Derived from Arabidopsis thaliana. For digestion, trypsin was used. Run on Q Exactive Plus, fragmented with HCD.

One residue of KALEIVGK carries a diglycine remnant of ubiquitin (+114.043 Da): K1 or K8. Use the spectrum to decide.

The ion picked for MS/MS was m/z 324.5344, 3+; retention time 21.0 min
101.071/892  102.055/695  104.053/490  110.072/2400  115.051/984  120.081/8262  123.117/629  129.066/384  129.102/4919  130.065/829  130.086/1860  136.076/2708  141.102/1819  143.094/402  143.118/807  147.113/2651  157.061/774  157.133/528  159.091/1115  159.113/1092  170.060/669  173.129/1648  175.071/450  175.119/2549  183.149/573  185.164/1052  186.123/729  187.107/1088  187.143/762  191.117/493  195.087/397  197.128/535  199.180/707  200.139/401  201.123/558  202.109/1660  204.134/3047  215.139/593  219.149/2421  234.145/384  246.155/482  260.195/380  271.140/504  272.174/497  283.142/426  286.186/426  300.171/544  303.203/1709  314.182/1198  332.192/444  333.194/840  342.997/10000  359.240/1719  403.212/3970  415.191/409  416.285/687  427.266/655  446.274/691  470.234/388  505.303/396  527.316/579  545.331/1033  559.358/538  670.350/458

With the modification at K1, the peptide reads K[GG]ALEIVGK. K1 accounts for y1 at 147.113, y2 at 204.134 and y3 at 303.203, which K8 cannot do.

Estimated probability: 99%
Fragment matches: 102.06 imm(E), 129.10 y1-H2O, 130.09 y1-NH3, 147.11 y1, 186.12 y2-H2O, 187.11 y2-NH3, 204.13 y2, 286.19 a2, 303.20 y3, 314.18 b2, 416.29 y4, 427.27 b3, 527.32 y5-H2O, 545.33 y5